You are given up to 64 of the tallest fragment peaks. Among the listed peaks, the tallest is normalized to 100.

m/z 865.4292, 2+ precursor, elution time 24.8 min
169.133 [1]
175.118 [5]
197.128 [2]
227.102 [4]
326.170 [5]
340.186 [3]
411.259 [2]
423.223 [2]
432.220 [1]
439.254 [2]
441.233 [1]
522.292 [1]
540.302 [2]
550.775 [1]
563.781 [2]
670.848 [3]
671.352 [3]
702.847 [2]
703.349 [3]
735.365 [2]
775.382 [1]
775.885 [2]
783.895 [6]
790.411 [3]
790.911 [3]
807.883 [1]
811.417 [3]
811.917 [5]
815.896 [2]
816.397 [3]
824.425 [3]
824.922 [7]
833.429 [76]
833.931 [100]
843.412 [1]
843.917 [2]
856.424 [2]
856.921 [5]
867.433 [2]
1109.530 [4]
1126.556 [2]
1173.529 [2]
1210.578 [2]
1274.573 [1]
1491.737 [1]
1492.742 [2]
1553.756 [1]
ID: VPEITPTQEM[Oxidation]RQER [0.90]
Chemical formula: C71H120N22O26S
Precursor mass error: -1.5 ppm
Explained intensity: 81%
Backbone bonds with an ion: 7 of 13
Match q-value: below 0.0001
Stretches of unproven order: P6-R11, Q12-E13
Assignments:
mz,ion
169.133,a2
175.118,y1
197.128,b2
326.170,b3
411.259,a4
432.220,y3
439.254,b4
522.292,b5-H2O
540.302,b5
670.848,y11-CH4SO²⁺
671.352,y5-CH4SO
702.847,y11²⁺
703.349,y11²⁺ iso1
783.895,y13-CH4SO²⁺
815.896,y13²⁺
816.397,y13²⁺ iso1
833.429,p-CH4SO²⁺
833.931,p-CH4SO²⁺ iso1
856.424,p-H2O²⁺
856.921,p-NH3²⁺
1126.556,y9-CH4SO
1173.529,y9-NH3
1274.573,y10-NH3
1491.737,b13-CH4SO
1492.742,b13-CH4SO iso1

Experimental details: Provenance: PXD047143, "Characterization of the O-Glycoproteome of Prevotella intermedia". The analysed material came from Prevotella intermedia ATCC 25611 = DSM 20706. Sample details: strain: ATCC 25611. Protease for the digest: trypsin. Spectrometer: Orbitrap Fusion Lumos.